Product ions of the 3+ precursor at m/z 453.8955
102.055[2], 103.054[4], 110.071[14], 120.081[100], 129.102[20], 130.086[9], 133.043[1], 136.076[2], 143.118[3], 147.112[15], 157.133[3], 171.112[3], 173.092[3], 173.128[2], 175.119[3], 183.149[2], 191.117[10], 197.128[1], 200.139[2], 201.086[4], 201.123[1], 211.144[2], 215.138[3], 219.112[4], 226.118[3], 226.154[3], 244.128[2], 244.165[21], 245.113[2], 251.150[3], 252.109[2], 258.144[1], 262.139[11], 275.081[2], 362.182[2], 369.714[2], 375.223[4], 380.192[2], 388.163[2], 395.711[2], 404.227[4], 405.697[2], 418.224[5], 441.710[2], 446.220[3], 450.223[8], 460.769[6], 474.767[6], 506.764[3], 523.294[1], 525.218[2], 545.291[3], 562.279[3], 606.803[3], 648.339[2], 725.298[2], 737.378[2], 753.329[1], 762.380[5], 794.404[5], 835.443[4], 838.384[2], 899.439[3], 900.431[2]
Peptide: FAELHNC(cam)IIDK
ID confidence: very strong, 99%
Formula: C60H94N16O18S
Residues the ladder does not order: C7-I8
Annotation:
102.055[2] immonium E, 103.054[4] n/a, 110.071[14] immonium H, 120.081[100] immonium F, 129.102[20] y1-H2O, 130.086[9] y1-NH3, 133.043[1] immonium C(cam), 136.076[2] n/a, 143.118[3] n/a, 147.112[15] y1, 157.133[3] n/a, 171.112[3] n/a, 173.092[3] internal AE-CO, 173.128[2] n/a, 175.119[3] n/a, 183.149[2] n/a, 191.117[10] a2, 197.128[1] n/a, 200.139[2] n/a, 201.086[4] internal AE, 201.123[1] n/a, 211.144[2] n/a, 215.138[3] n/a, 219.112[4] b2, 226.118[3] n/a, 226.154[3] n/a, 244.128[2] y2-H2O, 244.165[21] n/a, 245.113[2] y2-NH3, 251.150[3] internal LH, 252.109[2] internal HN, 258.144[1] n/a, 262.139[11] y2, 275.081[2] internal NC(cam), 362.182[2] internal ELH-H2O, 369.714[2] n/a, 375.223[4] y3, 380.192[2] internal ELH, 388.163[2] internal NC(cam)I, 395.711[2] n/a, 404.227[4] n/a, 405.697[2] n/a, 418.224[5] n/a, 441.710[2] y7-NH3++, 446.220[3] n/a, 450.223[8] y7++, 460.769[6] n/a, 474.767[6] n/a, 506.764[3] y8++, 523.294[1] n/a, 525.218[2] internal LHNC(cam), 545.291[3] n/a, 562.279[3] y9-H2O++, 606.803[3] y10++, 648.339[2] y5, 725.298[2] n/a, 737.378[2] n/a, 753.329[1] n/a, 762.380[5] y6, 794.404[5] n/a, 835.443[4] n/a, 838.384[2] n/a, 899.439[3] y7, 900.431[2] n/a

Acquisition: The biological source of the sample is Homo sapiens. Sample details: run type: fraction series; strain: HCCLM3; material: cells; health: hepatocellular carcinoma; method: Q Exactive, data-dependent LC-MS/MS. Fragmentation was done with HCD.